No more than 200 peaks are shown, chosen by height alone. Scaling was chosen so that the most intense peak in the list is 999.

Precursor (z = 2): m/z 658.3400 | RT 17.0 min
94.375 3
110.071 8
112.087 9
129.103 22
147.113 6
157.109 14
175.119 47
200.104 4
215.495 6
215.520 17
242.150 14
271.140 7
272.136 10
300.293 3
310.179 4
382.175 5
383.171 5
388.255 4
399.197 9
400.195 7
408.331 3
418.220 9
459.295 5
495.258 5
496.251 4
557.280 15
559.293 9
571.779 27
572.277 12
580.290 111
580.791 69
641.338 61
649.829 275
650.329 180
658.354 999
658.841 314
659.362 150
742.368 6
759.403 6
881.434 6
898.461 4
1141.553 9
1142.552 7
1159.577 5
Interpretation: NFRGQRPGGGNR
Reliability: fairly high, 90%
Precursor error: +0.1 ppm; Explained intensity: 24%; Protein match: Nucleolar RNA helicase 2 (Ddx21, Q9JIK5); Position in protein: 828-839; Organism: Mus musculus
Fragment ions: 112.087 is imm(R-NH3), 157.109 is y1-H2O, 175.119 is y1, 272.136 is y2-NH3, 383.171 is internal PGGGN, 418.220 is b3, 557.280 is y6, 649.829 is p-NH3^2+, 650.329 is p-NH3^2+ M+1, 742.368 is b6-NH3, 759.403 is b6, 881.434 is y9-NH3, 898.461 is y9, 1141.553 is b11, 1142.552 is b11 M+1

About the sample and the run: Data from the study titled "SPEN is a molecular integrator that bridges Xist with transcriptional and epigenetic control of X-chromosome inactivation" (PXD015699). Source species: Mus musculus. The sample: material: nuclear extract; extract: GFP-trap immunoprecipitate. The digestion used trypsin. Fragmentation was carried out by HCD, with Q Exactive HF-X as the instrument.